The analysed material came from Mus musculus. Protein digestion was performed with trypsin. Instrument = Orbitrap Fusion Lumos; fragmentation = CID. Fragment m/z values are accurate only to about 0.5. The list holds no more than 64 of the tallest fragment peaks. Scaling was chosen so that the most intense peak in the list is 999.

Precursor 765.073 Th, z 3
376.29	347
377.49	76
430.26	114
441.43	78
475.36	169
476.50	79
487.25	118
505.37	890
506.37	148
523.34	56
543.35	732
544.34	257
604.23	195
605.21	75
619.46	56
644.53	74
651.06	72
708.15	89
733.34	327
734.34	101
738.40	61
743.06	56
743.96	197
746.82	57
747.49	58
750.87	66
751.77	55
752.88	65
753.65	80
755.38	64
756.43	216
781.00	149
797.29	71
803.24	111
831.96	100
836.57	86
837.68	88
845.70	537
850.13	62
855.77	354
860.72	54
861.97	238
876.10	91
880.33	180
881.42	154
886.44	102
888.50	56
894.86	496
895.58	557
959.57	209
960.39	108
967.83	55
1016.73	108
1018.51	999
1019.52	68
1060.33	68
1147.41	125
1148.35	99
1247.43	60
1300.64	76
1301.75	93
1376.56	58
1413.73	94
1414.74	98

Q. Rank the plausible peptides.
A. {"(tmt)-SLLPNSSQDELM(ox)EVEK(tmt)": 0.99}

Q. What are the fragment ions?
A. y1 (376.29); y1 13C (377.49); b2 (430.26); y2-H2O (487.25); y2 (505.37); y2 13C (506.37); b3 (543.35); b3 13C (544.34); y3 (604.23); y3 13C (605.21); y8++ (619.46); b10++ (651.06); y4 (733.34); y4 13C (734.34); b12++ (781.00); b13-H2O++ (836.57); b13++ (845.70); y13++ (876.10); y5 (880.33); b14++ (894.86); b15++ (959.57); b10 (1300.64); b11 (1413.73); b11 13C (1414.74)